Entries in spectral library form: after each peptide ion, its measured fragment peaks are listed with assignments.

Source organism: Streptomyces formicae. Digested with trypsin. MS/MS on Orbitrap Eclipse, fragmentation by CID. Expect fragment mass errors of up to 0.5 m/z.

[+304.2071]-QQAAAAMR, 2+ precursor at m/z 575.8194
m/z 175.1: 101 y1+
m/z 289.1: 98 y2-NH3+
m/z 316.7: 87
m/z 352.2: 232
m/z 360.2: 93 y3-NH3+ or y7++
m/z 387.7: 241
m/z 423.3: 86
m/z 433.3: 208 b1+
m/z 448.2: 54 y4+
m/z 519.2: 81 y5+
m/z 523.3: 90
m/z 549.0: 56
m/z 552.8: 59
m/z 554.9: 156
m/z 557.9: 557
m/z 558.8: 53
m/z 561.3: 172 b2+
m/z 566.8: 389 precursor-H2O++
m/z 567.3: 335
m/z 590.3: 104 y6+
m/z 593.7: 165
m/z 632.4: 120 b3+
m/z 703.4: 197 b4+
m/z 718.3: 335 y7+
m/z 774.5: 263 b5+
m/z 845.4: 434 b6+
m/z 846.5: 134 b6+ iso1
m/z 919.5: 58
m/z 921.5: 214
m/z 976.5: 367 b7+
m/z 989.5: 233
m/z 990.5: 875
m/z 991.5: 344
m/z 992.5: 568
m/z 993.5: 999
m/z 994.5: 734
m/z 995.5: 951
m/z 996.5: 731
m/z 997.5: 68
m/z 1022.5: 54
Confidence in the match: almost certain

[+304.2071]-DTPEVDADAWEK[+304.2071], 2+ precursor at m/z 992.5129
m/z 388.3: 77
m/z 420.2: 196 b1+
m/z 451.2: 170 y1+
m/z 468.3: 70
m/z 521.3: 132 b2+
m/z 580.1: 88
m/z 580.4: 81 y2+
m/z 583.2: 198
m/z 698.4: 999
m/z 747.3: 90 b4+
m/z 766.4: 130 y3+
m/z 811.4: 639
m/z 837.4: 734 y4+
m/z 846.4: 122 b5+
m/z 879.2: 76
m/z 909.5: 69
m/z 961.4: 474 b6+
m/z 962.2: 108
m/z 974.5: 301
m/z 975.0: 108
m/z 975.6: 102
m/z 983.4: 86 precursor-H2O++
m/z 1023.6: 552 y6+
m/z 1138.5: 183 y7+
m/z 1147.5: 697 b8+
m/z 1148.3: 84
m/z 1218.6: 193 b9+
m/z 1237.6: 106 y8+
m/z 1404.6: 171 b10+
m/z 1463.7: 370 y10+
m/z 1533.7: 268 b11+
m/z 1564.8: 432 y11+
m/z 1811.8: 98
m/z 1823.8: 135
m/z 1825.9: 112
m/z 1826.6: 86
m/z 1827.0: 117
m/z 1827.9: 210
m/z 1828.9: 331
m/z 1829.8: 181
Confidence in the match: almost certain

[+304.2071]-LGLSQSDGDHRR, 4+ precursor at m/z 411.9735
m/z 234.6: 152 y3++
m/z 235.1: 58
m/z 248.1: 40
m/z 274.6: 24
m/z 276.1: 114
m/z 294.7: 36
m/z 305.2: 58
m/z 320.6: 33
m/z 324.6: 33
m/z 338.2: 72
m/z 347.4: 60
m/z 353.1: 102
m/z 353.6: 133 y9+++
m/z 387.7: 256
m/z 391.1: 999 y10+++
m/z 392.7: 29
m/z 393.2: 25
m/z 394.8: 72
m/z 403.1: 237
m/z 403.7: 41
m/z 404.0: 40
m/z 418.3: 24 b1+
m/z 421.7: 90 y7++
m/z 422.1: 32
m/z 451.3: 27
m/z 454.8: 55
m/z 455.2: 24
m/z 475.3: 125 b2+
m/z 485.7: 93 y8++
m/z 486.2: 61
m/z 529.2: 149 y9++
m/z 529.8: 121
m/z 530.3: 35
m/z 539.7: 39
m/z 540.3: 56
m/z 548.3: 209
m/z 580.2: 70
m/z 580.8: 57
m/z 588.4: 106 b3+
m/z 589.3: 31
Confidence in the match: almost certain

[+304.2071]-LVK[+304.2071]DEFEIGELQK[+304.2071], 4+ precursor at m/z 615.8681
m/z 290.3: 93 y2++
m/z 300.1: 63
m/z 346.7: 94 y3++
m/z 439.8: 56 y5++
m/z 450.3: 80
m/z 451.3: 787 y1+
m/z 452.2: 88 y1+ iso1
m/z 490.7: 161
m/z 528.4: 456
m/z 547.4: 452
m/z 554.8: 60
m/z 561.3: 54
m/z 562.3: 113 y2-NH3+
m/z 562.7: 57
m/z 563.3: 428
m/z 578.4: 49
m/z 579.4: 809 y2+
m/z 580.4: 174 y2+ iso1
m/z 584.9: 62
m/z 589.3: 64
m/z 589.8: 69
m/z 590.2: 152
m/z 590.6: 169
m/z 597.5: 102 b5++
m/z 598.1: 60
m/z 606.9: 135
m/z 628.2: 502
m/z 670.9: 208 b6++
m/z 692.4: 80 y3+
m/z 735.4: 596 b7++
m/z 736.0: 322
m/z 791.9: 425 b8++
m/z 792.5: 269
m/z 820.4: 175 b9++
m/z 821.4: 48
m/z 884.5: 71
m/z 885.0: 999 b10++
m/z 885.6: 617
m/z 941.4: 162 b11++
m/z 942.0: 123
Confidence in the match: almost certain

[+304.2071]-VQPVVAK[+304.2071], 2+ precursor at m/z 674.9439
m/z 305.2: 61
m/z 376.3: 177 a1+
m/z 404.3: 582 b1+
m/z 418.3: 69
m/z 451.3: 258 y1+
m/z 464.3: 71
m/z 522.4: 332 y2+
m/z 531.3: 62
m/z 532.3: 879 b2+
m/z 533.3: 49 b2+ iso1
m/z 621.5: 181 y3+
m/z 630.5: 53
m/z 632.3: 42
m/z 639.9: 41
m/z 666.0: 177 precursor-H2O++
m/z 666.4: 97
m/z 717.5: 38
m/z 719.4: 48
m/z 720.5: 41
m/z 728.5: 191 b4+
m/z 817.6: 999 y5+
m/z 818.5: 185 y5+ iso1
m/z 827.5: 279 b5+
m/z 828.4: 42 b5+ iso1
m/z 898.6: 153 b6+
m/z 927.6: 82 y6-H2O+
m/z 928.6: 329 y6-NH3+
m/z 931.5: 122
m/z 945.6: 482 y6+
m/z 946.6: 63 y6+ iso1
m/z 1044.7: 78
m/z 1119.7: 222
m/z 1187.8: 84
m/z 1188.8: 309
m/z 1189.7: 140
m/z 1190.7: 173
m/z 1191.7: 392
m/z 1192.8: 538
m/z 1193.7: 778
m/z 1194.7: 367
Confidence in the match: almost certain

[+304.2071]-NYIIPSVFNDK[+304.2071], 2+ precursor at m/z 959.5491
m/z 419.2: 48 b1+
m/z 451.3: 129 y1+
m/z 554.3: 27 a2+
m/z 566.3: 27 y2+
m/z 582.3: 103 b2+
m/z 667.4: 47 a3+
m/z 680.4: 38 y3+
m/z 695.4: 356 b3+
m/z 696.3: 52 b3+ iso1
m/z 780.5: 38 a4+
m/z 807.4: 30
m/z 808.5: 763 b4+
m/z 809.4: 122
m/z 827.4: 96 y4+
m/z 1013.5: 29 y6+
m/z 1073.6: 24 b7-H2O+
m/z 1091.6: 41 b7+
m/z 1092.5: 41 y7-H2O+
m/z 1093.5: 32
m/z 1110.2: 38
m/z 1110.6: 999 y7+
m/z 1111.6: 263 y7+ iso1
m/z 1223.6: 230 y8+
m/z 1224.7: 43 y8+ iso1
m/z 1313.7: 49
m/z 1336.7: 73 y9+
m/z 1337.7: 24 y9+ iso1
m/z 1352.8: 24 b9+
m/z 1467.7: 151 b10+
m/z 1468.8: 33 b10+ iso1
m/z 1499.8: 61 y10+
m/z 1756.9: 25
m/z 1757.9: 82
m/z 1758.9: 46
m/z 1759.9: 51
m/z 1760.9: 102
m/z 1761.6: 31
m/z 1762.0: 35
m/z 1762.9: 85
m/z 1763.8: 46
Confidence in the match: almost certain